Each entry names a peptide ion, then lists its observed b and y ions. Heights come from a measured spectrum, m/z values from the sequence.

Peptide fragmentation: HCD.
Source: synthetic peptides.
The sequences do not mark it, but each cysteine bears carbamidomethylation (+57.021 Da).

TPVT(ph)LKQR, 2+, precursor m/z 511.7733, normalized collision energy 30
175.119 190 y1
199.108 290 b2
298.176 210 b3
303.178 200 y2
431.272 410 y3
461.250 999 y7^2
479.190 40 b4
544.357 430 y4
592.274 30 b5
720.369 30 b6
725.371 190 y5
824.439 170 y6

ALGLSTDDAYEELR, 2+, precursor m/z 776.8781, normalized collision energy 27
175.119 50 y1
185.128 220 b2
242.150 629 b3
288.203 80 y2
355.234 150 b4
417.246 80 y3
442.266 70 b5
543.314 10 b6
546.288 120 y4
556.249 20 y9^2
599.765 50 y10^2
656.307 40 y11^2
658.341 20 b7
684.818 70 y12^2
709.352 170 y5
741.360 60 y13^2
773.368 20 b8
780.389 150 y6
844.405 10 b9
895.416 180 y7
1010.443 290 y8
1111.490 400 y9
1198.522 999 y10
1311.606 60 y11
1368.628 290 y12

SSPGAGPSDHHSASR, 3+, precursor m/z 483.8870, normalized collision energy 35
175.071 120 b2
175.119 330 y1
279.143 210 y5^2
333.188 100 y3
347.673 340 y6^2
420.220 460 y4
448.702 40 y8^2
497.228 340 y9^2
525.739 619 y10^2
557.279 440 y5
561.258 350 y11^2
589.768 999 y12^2
638.295 220 y13^2
694.338 210 y6
809.365 30 y7
896.397 90 y8
993.450 30 y9
1050.471 30 y10

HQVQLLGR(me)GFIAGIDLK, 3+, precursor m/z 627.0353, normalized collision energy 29
147.113 280 y1
260.197 869 y2
266.125 440 b2
365.193 90 b3
375.224 90 y3
473.783 30 b8^2
488.308 10 y4
493.252 50 b4
502.293 10 b9^2
545.329 60 y5
575.828 90 b10^2
580.843 50 y11^2
606.336 60 b5
616.366 70 y6
632.370 150 b11^2
637.385 80 y12^2
667.888 120 b12^2
693.927 60 y13^2
696.399 220 b13^2
719.420 50 b6
729.451 20 y7
752.941 120 b14^2
757.956 220 y14^2
807.490 779 y15^2
810.454 999 b15^2
866.996 100 b16^2
871.520 539 y16^2
876.519 20 y8
933.540 20 y9
1150.648 10 b10

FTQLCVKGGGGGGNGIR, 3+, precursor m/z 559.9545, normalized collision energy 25
175.119 50 y1
249.123 275 b2
344.180 12 y8^2
345.224 25 y3
377.182 87 b3
465.249 150 y11^2
490.266 37 b4
514.783 175 y12^2
516.289 37 y5
553.277 37 b11^2
573.310 37 y6
594.799 599 y13^2
630.332 25 y7
651.341 849 y14^2
687.353 25 y8
715.370 999 y15^2
744.375 37 y9
749.365 25 b6
765.894 412 y16^2
801.396 162 y10
929.491 37 y11
934.482 12 b8
991.503 12 b9
1028.560 12 y12

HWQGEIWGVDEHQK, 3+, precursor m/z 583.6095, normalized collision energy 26
147.113 44 y1
275.171 44 y2
319.638 33 b5^2
324.146 132 b2
328.654 44 y5^2
378.188 88 y6^2
406.698 165 y7^2
412.230 44 y3
497.730 22 b8^2
499.738 296 y8^2
509.226 33 b4
541.273 99 y4
556.280 44 y9^2
638.268 582 b5
656.300 318 y5
713.341 44 y12^2
751.352 999 b6
755.368 187 y6
801.858 33 b13^2
806.381 143 y13^2
812.390 867 y7
937.432 88 b7
994.453 209 b8
998.469 307 y8

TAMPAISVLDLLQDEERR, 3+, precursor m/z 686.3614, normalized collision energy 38
166.114 20 y2^2
173.092 769 b2
175.119 360 y1
295.156 40 y4^2
304.133 20 b3
331.220 190 y2
416.699 10 y6^2
460.263 70 y3
473.241 20 y7^2
529.783 539 y8^2
587.297 60 y9^2
589.305 240 y4
643.839 180 y10^2
693.373 120 y11^2
704.332 50 y5
736.889 569 y12^2
793.431 500 y13^2
828.949 480 y14^2
832.391 30 y6
877.476 999 y15^2
942.996 90 y16^2
945.475 50 y7
978.515 30 y17^2
1058.559 100 y8
1173.586 50 y9
1286.670 30 y10
1472.770 20 y12

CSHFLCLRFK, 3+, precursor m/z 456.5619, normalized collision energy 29
147.113 410 y1
248.070 170 b2
266.602 40 b4^2
282.187 80 y4^2
294.181 120 y2
362.202 200 y5^2
385.129 480 b3
403.160 70 b6^2
418.744 220 y6^2
450.282 290 y3
492.278 509 y7^2
532.197 460 b4
537.752 260 b8^2
560.808 919 y8^2
563.366 480 y4
604.324 480 y9^2
645.281 200 b5
723.397 999 y5
836.481 420 y6
983.549 390 y7

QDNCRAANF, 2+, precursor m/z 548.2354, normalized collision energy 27
166.086 999 y1
244.093 390 b2
280.129 639 y2
465.696 569 b8^2
578.305 250 y5
738.335 290 y6
745.305 210 b6
816.342 539 b7
852.378 799 y7
930.385 360 b8
967.405 450 y8

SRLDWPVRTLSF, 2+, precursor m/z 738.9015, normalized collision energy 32
166.086 320 y1
244.140 80 b2
253.118 140 y2
378.195 30 b6^2
472.251 999 b4
505.780 110 b8^2
556.304 30 b9^2
612.846 40 b10^2
623.351 70 y5
656.362 70 b11^2
658.331 100 b5
819.472 300 y7
854.452 60 b7
1005.552 869 y8
1120.579 100 y9
1233.663 120 y10

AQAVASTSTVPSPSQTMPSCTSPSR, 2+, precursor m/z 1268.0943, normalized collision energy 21
175.119 20 y1
271.140 20 b3
359.204 70 y3
370.208 30 b4
441.246 30 b5
446.236 40 y4
528.278 20 b6
547.283 20 y5
629.325 40 b7
707.314 30 y6
716.357 20 b8
810.361 10 y15^2
817.405 70 b9
891.399 260 y8
916.473 370 b10
1022.439 40 y9
1047.975 20 y20^2
1083.494 30 y21^2
1100.558 20 b12
1123.487 20 y10
1133.028 20 y22^2
1251.546 20 y11
1412.702 10 b15
1435.630 90 y13
1522.662 20 y14
1619.715 999 y15
1644.790 80 b17
1718.784 60 y16
1819.831 20 y17
1906.863 30 y18

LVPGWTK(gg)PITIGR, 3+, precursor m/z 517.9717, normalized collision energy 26
213.160 130 b2
232.140 20 y2
328.708 130 y6^2
345.224 40 y3
446.272 160 y4
449.777 30 y7^2
500.301 20 y8^2
559.356 30 y5
593.341 30 y9^2
621.851 20 y10^2
656.409 270 y6
670.378 999 y11^2
898.547 10 y7
999.595 20 y8

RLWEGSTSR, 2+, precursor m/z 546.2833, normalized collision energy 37
175.119 956 y1
262.151 118 y2
270.192 107 b2
293.161 32 b4^2
321.672 32 b5^2
363.199 64 y3
450.231 97 y4
456.272 129 b3
507.252 817 y5
585.314 398 b4
636.295 419 y6
642.336 258 b5
729.368 344 b6
822.374 999 y7
830.416 269 b7
917.448 269 b8
935.458 849 y8